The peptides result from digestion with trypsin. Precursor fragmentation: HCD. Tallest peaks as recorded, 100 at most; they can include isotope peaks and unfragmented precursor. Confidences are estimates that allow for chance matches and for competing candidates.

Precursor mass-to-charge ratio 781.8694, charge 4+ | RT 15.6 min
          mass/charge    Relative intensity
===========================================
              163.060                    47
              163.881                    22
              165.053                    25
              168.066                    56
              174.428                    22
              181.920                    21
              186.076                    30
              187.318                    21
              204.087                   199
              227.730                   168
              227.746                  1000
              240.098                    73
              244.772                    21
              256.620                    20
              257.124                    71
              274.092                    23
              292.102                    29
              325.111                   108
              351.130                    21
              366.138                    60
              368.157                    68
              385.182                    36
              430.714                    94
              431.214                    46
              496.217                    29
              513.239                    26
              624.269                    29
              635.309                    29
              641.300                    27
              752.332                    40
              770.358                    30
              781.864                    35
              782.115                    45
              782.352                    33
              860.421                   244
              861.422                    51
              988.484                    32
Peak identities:
- 860.42: y8
- 430.71: y8(2+)
- 240.10: b2-NH3
- 257.12: b2
- 368.16: b3-NH3
- 861.42: y8 M+1
- 431.21: y8(2+) M+1
- 782.12: precursor(4+) M+1
- 752.33: b6-NH3
- 385.18: b3
- 781.86: precursor(4+)
- 988.48: y9
- 624.27: b5-NH3
- 496.22: b4-NH3
- 635.31: y6
- 641.30: b5
- 513.24: b4
First choice: QQQQQQQQQQQQQSQQQQPQSSQGTR
Confidence: 90%
Runners-up: none found
Molecular formula: C121H198N48O50
Monoisotopic mass: 3123.4426 Da
Precursor mass error: +1.9 ppm
Bonds covered: 7 of 25
Neutral mass: 3123.448 Da